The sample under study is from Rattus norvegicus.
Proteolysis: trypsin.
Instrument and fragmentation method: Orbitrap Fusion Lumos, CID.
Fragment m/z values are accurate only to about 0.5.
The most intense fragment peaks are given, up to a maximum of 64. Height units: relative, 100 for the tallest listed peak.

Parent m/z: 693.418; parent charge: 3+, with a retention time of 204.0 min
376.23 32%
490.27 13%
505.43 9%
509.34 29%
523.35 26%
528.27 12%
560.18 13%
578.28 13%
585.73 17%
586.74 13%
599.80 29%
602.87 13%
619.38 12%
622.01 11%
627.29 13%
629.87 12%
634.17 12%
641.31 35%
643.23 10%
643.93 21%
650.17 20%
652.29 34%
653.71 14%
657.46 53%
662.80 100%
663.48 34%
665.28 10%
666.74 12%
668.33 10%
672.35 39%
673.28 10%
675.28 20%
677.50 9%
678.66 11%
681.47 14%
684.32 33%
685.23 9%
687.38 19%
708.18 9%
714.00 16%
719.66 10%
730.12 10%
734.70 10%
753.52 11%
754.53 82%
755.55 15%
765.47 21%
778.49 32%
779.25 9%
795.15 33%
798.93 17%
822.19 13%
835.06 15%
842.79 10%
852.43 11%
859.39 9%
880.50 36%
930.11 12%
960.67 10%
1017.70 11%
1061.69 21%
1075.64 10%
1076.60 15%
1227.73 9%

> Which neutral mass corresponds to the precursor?
The expression (m/z − 1.00728) × 3 evaluates to 2077.232 Da.

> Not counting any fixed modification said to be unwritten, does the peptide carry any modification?
Yes, a TMT 6/10/11-plex tag on the N-terminus and a TMT 6/10/11-plex tag on K15.

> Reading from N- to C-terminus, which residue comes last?
The residue is lysine (K).

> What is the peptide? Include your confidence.
(tmt)-AGLGILPPLHDIEFK(tmt) (confidence 99%)

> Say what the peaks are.
y9²⁺ 662.80, b6 754.53, b11²⁺ 657.46, y5 880.50, b5 641.31, y3 652.29, y1 376.23, b13²⁺ 778.49, y6²⁺ 509.34, b10²⁺ 599.80, y2 523.35, b9 1061.69, y4 765.47, b12²⁺ 714.00, b6 iso1 755.55, b4 528.27, y6 1017.70, y10²⁺ 719.66, y8 1227.73

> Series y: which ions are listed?
y1, y2, y3, y4, y5, y6, y8, y9 and y10.

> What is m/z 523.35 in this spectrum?
m/z: 523.35 | Ion: y2 | Description: the last 2 residues (FK), charge 1+